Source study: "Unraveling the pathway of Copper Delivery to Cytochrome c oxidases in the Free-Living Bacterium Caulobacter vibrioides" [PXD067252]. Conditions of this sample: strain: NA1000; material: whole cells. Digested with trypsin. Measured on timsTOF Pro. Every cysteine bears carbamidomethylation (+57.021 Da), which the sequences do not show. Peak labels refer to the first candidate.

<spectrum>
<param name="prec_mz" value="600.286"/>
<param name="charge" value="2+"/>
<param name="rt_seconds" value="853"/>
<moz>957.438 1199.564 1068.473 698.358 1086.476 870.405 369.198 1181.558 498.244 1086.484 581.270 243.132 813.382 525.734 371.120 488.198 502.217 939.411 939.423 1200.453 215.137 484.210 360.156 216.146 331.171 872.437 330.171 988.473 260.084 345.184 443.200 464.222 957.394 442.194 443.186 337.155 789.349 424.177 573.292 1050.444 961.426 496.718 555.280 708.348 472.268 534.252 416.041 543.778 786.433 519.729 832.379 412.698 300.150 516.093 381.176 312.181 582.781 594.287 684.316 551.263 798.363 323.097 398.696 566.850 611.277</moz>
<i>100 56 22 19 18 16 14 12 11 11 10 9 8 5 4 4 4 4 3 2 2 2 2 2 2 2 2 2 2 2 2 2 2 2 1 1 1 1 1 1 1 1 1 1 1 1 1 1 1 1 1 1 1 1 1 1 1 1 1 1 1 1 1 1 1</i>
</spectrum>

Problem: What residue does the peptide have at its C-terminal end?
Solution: R (arginine).

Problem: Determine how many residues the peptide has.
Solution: Residue count: 11.

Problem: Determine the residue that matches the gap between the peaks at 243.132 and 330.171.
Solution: The residue mass of serine (S) is 87.032, which matches the gap of 87.039.

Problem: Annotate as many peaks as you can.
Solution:
y2 +HR: 312.181
y3 +G: 369.198
y4 +E: 498.244
y5++ +T: 300.150
y6 +V: 698.358
y7 +D: 813.382
y8 +G: 870.405
y9 +S: 957.438
y10 +E: 1086.484
b2 +IE: 243.132
b3 +S: 330.171
b5 +GD: 502.217
y5-H2O: 581.270
y9-H2O: 939.423
y10-H2O: 1068.473
b5-H2O: 484.210
b7-H2O: 684.316
a2: 215.137
precursor: 1199.564

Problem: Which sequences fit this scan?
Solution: IESGDVTEGHR
P(correct): 0.99
Other contenders: none close